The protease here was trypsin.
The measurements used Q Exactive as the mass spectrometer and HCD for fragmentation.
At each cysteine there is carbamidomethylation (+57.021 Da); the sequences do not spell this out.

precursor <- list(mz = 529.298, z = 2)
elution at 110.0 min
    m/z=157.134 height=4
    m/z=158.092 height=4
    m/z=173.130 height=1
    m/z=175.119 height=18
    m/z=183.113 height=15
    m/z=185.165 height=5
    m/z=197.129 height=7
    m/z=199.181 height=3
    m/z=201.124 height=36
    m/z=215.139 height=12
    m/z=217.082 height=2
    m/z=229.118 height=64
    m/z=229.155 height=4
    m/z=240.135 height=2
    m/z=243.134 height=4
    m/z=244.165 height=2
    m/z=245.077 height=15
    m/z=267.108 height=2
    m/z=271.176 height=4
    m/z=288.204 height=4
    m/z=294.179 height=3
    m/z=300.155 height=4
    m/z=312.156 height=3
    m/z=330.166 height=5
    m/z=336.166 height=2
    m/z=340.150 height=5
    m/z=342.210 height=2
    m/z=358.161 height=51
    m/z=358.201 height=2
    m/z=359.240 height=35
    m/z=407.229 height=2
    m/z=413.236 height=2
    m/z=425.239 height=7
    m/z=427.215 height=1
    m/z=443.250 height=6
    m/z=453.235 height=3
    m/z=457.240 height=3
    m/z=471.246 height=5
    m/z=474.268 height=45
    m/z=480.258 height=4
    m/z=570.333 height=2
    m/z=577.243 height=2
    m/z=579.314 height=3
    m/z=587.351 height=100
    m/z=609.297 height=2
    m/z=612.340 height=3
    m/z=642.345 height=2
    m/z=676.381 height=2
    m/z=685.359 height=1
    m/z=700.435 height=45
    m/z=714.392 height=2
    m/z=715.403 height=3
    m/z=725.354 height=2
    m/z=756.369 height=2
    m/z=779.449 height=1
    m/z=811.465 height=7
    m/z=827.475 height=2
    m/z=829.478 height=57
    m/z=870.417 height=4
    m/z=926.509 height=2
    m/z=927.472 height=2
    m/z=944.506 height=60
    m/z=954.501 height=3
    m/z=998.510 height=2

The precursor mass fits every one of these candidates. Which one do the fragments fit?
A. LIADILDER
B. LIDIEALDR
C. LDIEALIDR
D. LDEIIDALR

Which one? D, LDEIIDALR. Matched b and y ions per candidate: 3 for A, 3 for B, 7 for C and 12 for D.

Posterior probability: 99%
Marked peaks: 587.351 = y5 | 229.118 = b2 | 944.506 = y8 | 829.478 = y7 | 358.161 = b3 | 700.435 = y6 | 474.268 = y4 | 201.124 = a2 | 359.240 = y3 | 175.119 = y1 | 245.077 = internal DE | 215.139 = internal EI-CO | 811.465 = y7-H2O | 443.250 = a4 | 471.246 = b4 | 340.150 = b3-H2O | 330.166 = a3 | 271.176 = y2-NH3 | 288.204 = y2 | 243.134 = internal EI | 300.155 = internal IDA | 158.092 = y1-NH3 | 294.179 = y5(2+) | 457.240 = y4-NH3 | 453.235 = b4-H2O | 217.082 = internal DE-CO | 342.210 = y3-NH3 | 927.472 = y8-NH3
Further peaks fit a co-eluting peptide: VIRNEEELEKNFESAFR (4+, m/z 528.27): 480.258 = y4 | 609.297 = y5 | 756.369 = y6 | 870.417 = y7 | 998.510 = y8